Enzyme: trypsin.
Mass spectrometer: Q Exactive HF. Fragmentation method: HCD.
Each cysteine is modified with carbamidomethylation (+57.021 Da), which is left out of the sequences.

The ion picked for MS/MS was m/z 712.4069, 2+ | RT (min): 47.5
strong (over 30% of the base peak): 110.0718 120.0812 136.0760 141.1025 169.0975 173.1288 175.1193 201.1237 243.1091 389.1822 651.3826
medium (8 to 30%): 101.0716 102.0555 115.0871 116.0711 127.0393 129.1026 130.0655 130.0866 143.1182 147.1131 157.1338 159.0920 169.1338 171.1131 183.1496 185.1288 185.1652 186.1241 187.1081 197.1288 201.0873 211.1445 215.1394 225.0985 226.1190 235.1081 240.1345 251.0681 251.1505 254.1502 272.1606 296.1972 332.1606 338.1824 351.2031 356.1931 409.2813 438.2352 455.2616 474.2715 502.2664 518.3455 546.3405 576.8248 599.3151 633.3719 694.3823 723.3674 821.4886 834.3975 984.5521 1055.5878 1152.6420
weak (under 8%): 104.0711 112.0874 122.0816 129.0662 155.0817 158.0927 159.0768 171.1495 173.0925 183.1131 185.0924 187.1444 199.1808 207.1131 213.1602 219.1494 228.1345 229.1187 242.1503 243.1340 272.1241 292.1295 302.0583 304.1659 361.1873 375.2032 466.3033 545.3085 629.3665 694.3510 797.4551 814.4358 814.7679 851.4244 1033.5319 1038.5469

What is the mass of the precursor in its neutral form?
1422.799 Da = 2 × (m/z − 1.00728).

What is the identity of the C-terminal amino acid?
The residue is serine (S).

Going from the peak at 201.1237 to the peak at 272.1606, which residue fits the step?
Between the peaks lies a gap of 71.0369, matching alanine (A), for which the residue mass is 71.0371.

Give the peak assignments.
- 243.1091: y2
- 356.1931: y3
- 455.2616: y4
- 651.3826: y6
- 821.4886: y8
- 984.5521: y9
- 1055.5878: y10
- 1152.6420: y11
- 576.8248: y11++
- 201.1237: b2
- 272.1606: b3
- 225.0985: y2-H2O
- 338.1824: y3-H2O
- 633.3719: y6-H2O
- 183.1131: b2-H2O
- 254.1502: b3-H2O
- 351.2031: b4-H2O
- 173.1288: a2
- 240.1345: int(APA)
- 292.1295: int(AYG)
- 296.1972: int(PVV)
- 332.1606: int(PAY)
- 389.1822: int(PAYG)
- 409.2813: int(IPVV)
- 502.2664: int(PAYGI)
- 546.3405: int(PVVLH)
- 599.3151: int(PAYGIP)
- 110.0718: immonium H
- 136.0760: immonium Y

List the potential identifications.
SIAPAYGIPVVLHS (99%)

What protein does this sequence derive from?
Fructose-bisphosphate aldolase (FBA1, P14540, Saccharomyces cerevisiae), residues 96 to 109.

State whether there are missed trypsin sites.
Zero missed sites.